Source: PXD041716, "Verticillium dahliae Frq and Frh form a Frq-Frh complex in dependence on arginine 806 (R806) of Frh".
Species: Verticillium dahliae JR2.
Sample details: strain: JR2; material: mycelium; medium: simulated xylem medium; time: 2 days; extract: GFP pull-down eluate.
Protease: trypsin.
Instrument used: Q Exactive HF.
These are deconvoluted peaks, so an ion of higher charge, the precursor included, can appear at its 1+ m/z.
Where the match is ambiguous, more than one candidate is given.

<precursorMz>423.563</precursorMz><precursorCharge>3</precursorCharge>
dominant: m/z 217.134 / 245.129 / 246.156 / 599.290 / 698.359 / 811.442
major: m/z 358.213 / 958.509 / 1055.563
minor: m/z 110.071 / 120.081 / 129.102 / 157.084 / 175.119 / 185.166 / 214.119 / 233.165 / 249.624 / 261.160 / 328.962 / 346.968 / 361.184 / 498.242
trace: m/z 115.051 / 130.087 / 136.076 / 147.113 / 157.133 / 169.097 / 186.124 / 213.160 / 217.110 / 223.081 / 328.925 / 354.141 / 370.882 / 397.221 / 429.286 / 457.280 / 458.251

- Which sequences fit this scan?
  GGVPFLVTHDAR, 99%

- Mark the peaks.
    110.07 H immonium
  115.05 b2
  120.08 F immonium
  175.12 y1
  185.17 int(LV-CO)
  186.12 a3
  213.16 int(LV)
  214.12 b3
  217.13 int(PF-CO)
  233.17 int(FL-CO)
  245.13 int(PF)
  246.16 y2
  249.62 y4++
  261.16 int(FL)
  354.14 int(THD)
  358.21 int(PFL)
  361.18 y3
  397.22 y7-H2O++
  457.28 int(VPFL)
  498.24 y4
  599.29 y5
  698.36 y6
  811.44 y7
  958.51 y8
  1055.56 y9

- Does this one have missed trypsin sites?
  None present.